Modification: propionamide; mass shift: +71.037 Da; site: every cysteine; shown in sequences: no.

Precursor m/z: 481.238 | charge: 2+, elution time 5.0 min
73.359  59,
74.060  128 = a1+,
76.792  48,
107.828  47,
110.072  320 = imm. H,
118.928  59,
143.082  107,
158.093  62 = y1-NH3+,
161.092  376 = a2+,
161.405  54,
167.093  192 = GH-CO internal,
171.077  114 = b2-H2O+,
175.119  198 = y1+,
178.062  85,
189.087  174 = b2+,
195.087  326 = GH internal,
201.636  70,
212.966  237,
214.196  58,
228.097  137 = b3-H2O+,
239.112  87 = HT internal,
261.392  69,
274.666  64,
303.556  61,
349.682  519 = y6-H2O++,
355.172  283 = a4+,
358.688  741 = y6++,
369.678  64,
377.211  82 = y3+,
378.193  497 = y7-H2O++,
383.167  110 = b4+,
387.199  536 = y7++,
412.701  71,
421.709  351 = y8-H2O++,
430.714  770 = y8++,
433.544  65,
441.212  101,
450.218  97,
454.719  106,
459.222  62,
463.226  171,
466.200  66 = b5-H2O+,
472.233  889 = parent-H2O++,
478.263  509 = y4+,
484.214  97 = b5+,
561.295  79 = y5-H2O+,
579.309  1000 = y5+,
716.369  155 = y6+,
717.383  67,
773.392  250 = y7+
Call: TSGHTTTTR
ID confidence: 0.99
Modifications: none | Molecular formula: C37H64N14O16 | Calculated monoisotopic mass: 960.4625 Da | Intensity explained: 83% | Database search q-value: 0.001 | Protein: Fibrinogen alpha chain (FGA, P02672) | Residues: 444-452 | Species: Bos taurus | Measured neutral mass: 960.461 Da | Termini: one end was not made by the enzyme | Residues the ladder does not order: none

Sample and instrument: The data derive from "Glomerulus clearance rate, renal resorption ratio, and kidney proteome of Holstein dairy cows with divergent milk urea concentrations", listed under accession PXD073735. This one is from Bos taurus. Sample details: strain: German Holstein; material: kidney cortex and medulla; medium: total mixed ration, 15% crude protein. Protein cleavage by trypsin. The instrument was Q Exactive HF.